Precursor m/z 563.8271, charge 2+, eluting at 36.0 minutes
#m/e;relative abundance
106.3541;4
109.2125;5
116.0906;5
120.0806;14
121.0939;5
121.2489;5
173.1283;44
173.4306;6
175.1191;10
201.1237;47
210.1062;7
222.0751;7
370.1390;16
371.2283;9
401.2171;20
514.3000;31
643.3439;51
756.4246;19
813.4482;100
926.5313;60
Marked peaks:
ion	m/z
a2	173.1283
y1	175.1191
b2	201.1237
b4	371.2283
y3	401.2171
y4	514.3000
y5	643.3439
y6	756.4246
y7	813.4482
y8	926.5313
First choice: SLLGIELPER
Assignment confidence: 0.99
PTMs: none; Molecular formula: C50H87N13O16; Calculated mass: 1125.6394 Da; Matched intensity: 84%; Backbone bonds with an ion: 7 of 9; Measured neutral mass: 1125.640 Da; Termini: one end was not made by the enzyme; Order taken from the database: S1-L2, P8-E9

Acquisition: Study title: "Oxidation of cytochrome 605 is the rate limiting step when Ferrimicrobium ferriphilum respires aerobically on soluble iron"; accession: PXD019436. The sample derives from Ferrimicrobium acidiphilum DSM 19497. Sample details: strain: DSM 19497; material: cells. Proteolysis was carried out with trypsin. Mass spectrometer: Orbitrap Fusion. Fragmentation method: HCD.